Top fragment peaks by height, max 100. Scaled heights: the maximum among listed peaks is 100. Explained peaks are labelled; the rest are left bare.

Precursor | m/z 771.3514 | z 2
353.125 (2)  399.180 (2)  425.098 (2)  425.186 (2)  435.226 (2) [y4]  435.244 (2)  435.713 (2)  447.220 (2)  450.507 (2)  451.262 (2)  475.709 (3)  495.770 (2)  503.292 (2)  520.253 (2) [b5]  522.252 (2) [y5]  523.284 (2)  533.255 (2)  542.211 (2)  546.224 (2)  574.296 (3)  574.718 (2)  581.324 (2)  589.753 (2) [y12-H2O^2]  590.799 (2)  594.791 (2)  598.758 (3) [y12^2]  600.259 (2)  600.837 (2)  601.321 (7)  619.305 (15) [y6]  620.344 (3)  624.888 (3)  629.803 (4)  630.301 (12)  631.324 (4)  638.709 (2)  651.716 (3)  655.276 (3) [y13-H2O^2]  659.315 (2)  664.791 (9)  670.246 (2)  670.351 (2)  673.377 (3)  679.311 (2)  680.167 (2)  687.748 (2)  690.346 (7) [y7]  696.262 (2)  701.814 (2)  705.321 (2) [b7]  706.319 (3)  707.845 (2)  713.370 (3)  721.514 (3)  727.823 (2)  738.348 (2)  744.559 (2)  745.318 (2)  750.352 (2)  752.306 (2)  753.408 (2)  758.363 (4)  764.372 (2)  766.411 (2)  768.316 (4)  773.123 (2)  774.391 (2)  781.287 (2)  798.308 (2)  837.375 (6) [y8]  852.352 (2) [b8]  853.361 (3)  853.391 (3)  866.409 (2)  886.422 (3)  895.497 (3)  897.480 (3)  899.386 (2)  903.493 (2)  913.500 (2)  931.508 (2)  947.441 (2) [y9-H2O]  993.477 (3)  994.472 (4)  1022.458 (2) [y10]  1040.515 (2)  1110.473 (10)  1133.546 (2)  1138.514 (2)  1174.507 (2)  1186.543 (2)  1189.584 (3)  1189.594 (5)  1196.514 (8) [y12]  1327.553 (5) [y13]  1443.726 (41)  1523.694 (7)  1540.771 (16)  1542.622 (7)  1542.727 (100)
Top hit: TLMSSGQM(ox)APSSSNK
Posterior probability: 0.90
PTMs: oxidation on M8
Formula: C60H104N18O25S2
Calculated monoisotopic mass: 1540.6861 Da
Precursor error: +1.4 ppm
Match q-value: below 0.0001
Protein's organism: Homo sapiens
Observed mass: 1540.688 Da

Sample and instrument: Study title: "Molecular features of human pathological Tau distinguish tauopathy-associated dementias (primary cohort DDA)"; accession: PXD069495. This sample is of Homo sapiens origin. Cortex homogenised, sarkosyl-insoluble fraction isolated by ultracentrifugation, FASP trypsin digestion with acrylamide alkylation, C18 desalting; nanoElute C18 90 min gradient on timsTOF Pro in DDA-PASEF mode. Sample details: material: cerebral cortex; clinical group: chronic traumatic encephalopathy; extract: sarkosyl-insoluble fraction. Digestion was done with trypsin. Spectra were acquired on timsTOF Pro.